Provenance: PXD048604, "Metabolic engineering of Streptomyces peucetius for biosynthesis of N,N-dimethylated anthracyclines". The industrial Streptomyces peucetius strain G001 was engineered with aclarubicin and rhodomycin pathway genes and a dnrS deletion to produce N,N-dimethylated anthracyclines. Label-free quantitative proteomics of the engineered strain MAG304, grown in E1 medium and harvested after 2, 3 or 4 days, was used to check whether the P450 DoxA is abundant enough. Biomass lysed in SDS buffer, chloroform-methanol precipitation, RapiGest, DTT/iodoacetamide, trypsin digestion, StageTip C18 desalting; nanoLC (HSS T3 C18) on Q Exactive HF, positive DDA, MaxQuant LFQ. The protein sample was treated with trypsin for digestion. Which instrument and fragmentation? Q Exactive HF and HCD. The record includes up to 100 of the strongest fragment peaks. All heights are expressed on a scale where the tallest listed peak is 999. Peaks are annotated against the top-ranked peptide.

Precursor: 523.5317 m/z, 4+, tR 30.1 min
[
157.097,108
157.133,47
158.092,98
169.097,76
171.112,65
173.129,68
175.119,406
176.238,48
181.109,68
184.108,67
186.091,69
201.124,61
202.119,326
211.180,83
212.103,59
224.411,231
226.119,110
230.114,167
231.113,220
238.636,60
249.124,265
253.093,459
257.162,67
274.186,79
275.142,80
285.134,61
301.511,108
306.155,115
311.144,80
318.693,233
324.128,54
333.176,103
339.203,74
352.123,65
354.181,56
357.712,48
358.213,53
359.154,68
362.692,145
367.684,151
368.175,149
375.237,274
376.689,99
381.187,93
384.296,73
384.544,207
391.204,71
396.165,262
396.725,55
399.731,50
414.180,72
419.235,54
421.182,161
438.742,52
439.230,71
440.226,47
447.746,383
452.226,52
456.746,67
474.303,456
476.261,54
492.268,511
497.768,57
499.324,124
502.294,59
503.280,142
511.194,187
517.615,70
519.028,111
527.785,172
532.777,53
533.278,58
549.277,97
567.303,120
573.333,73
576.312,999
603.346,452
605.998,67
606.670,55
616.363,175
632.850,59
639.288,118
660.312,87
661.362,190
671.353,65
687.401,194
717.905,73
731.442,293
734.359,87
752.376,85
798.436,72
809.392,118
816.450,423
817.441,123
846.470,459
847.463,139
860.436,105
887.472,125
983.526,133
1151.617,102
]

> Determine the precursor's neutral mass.
Multiplying (m/z − 1.00728) by 4 gives a neutral mass of 2090.098 Da.

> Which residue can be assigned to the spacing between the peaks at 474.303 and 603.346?
A residue mass of 129.043, that of glutamate (E), matches the observed gap of 129.043.

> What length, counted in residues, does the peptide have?
18 residues long.

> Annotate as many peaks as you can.
175.119: y1
274.186: y2
375.237: y3
474.303: y4
603.346: y5
731.442: y6
846.470: y7
983.526: y8
492.268: y8(2+)
527.785: y9(2+)
1151.617: y10
576.312: y10(2+)
384.544: y10(3+)
632.850: y11(2+)
661.362: y12(2+)
717.905: y13(2+)
414.180: b3
809.392: b14(2+)
158.092: y1-17
257.162: y2-17
358.213: y3-17
357.712: y6-17(2+)
567.303: y10-18(2+)
396.165: b3-18
511.194: b4-18
639.288: b5-18
752.376: b6-18
376.689: b6-18(2+)
249.124: a2
519.028: precursor-18(4+)
169.097: internal PA
171.112: internal LG
173.129: internal VT-28
201.124: internal VT
253.093: internal HD
285.134: internal FH
306.155: internal PAH
324.128: internal AHD
339.203: internal GLPA
381.187: internal HDK
421.182: internal PAHD
452.226: internal AHDK
549.277: internal PAHDK

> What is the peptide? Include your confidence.
EFHDKLGLPAHDKEVTVR
Posterior probability: 99%

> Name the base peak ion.
At m/z 576.312 the ion is y10(2+), which denotes the last 10 residues (PAHDKEVTVR), charge 2+.

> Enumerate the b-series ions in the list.
b3 and b14.

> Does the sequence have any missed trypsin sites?
Missed after K5 and K13; count 2.

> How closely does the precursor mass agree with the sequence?
The mass error is +3.3 ppm, as the calculated m/z is 523.5300.